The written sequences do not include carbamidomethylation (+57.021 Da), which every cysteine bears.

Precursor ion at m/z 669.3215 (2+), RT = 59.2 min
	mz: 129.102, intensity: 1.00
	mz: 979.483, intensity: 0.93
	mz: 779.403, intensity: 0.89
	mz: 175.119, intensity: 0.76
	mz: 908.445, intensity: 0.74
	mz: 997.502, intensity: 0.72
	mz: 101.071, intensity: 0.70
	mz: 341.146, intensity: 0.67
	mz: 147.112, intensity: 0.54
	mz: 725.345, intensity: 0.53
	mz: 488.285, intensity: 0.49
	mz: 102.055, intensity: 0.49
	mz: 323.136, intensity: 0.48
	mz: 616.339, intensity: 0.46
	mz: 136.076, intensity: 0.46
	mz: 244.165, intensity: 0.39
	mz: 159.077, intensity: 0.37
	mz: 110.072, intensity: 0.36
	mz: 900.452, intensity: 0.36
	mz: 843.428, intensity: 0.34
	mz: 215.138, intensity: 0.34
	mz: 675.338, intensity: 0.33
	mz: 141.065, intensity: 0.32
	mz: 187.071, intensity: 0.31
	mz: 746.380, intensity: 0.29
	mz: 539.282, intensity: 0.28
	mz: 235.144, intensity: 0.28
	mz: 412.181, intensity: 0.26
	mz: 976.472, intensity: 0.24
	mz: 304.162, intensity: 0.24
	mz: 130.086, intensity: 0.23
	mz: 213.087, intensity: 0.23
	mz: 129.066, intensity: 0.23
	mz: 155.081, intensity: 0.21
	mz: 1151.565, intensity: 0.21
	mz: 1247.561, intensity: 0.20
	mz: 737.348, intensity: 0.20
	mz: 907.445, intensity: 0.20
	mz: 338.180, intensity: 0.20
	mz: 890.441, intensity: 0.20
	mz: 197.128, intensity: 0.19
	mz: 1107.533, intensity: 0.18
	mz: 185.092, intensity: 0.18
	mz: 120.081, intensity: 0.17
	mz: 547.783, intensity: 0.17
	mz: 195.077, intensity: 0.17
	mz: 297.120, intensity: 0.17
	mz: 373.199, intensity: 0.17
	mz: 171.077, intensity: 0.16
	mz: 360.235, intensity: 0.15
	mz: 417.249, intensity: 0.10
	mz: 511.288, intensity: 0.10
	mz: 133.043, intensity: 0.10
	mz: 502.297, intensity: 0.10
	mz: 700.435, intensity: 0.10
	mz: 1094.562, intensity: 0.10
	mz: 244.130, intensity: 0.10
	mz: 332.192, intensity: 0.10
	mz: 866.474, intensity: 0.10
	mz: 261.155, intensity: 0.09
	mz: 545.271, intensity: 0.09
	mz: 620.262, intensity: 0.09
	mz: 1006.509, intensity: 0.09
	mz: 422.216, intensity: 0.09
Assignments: imm(Q) at 101.071; a1 at 102.055; imm(Y) at 136.076; y1 at 175.119; b2-H2O at 213.087; y2 at 304.162; b3-H2O at 341.146; b4-H2O at 412.181; y3 at 417.249; y4 at 488.285; y9-H2O²⁺ at 545.271; y5 at 616.339; y6 at 779.403; y7-H2O at 890.441; y7 at 908.445; y8 at 979.483; y9 at 1107.533
Proposed sequence: ETQAQ[+0.9840]YQALER
Reliability: firm, 99%
Alternatives: none close
Modifications: deamidation on Q5
Theoretical neutral mass: 1336.6259 Da
Precursor mass error: +1.9 ppm
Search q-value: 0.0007
From protein: Neurabin-2 (Ppp1r9b, Q6R891)
Residues: 743-753
Species: Mus musculus
Order not shown by the fragments: E1-T2

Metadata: Sample origin: Mus musculus. The proteins were cleaved with trypsin. Measurements were performed with Q Exactive Plus as the instrument.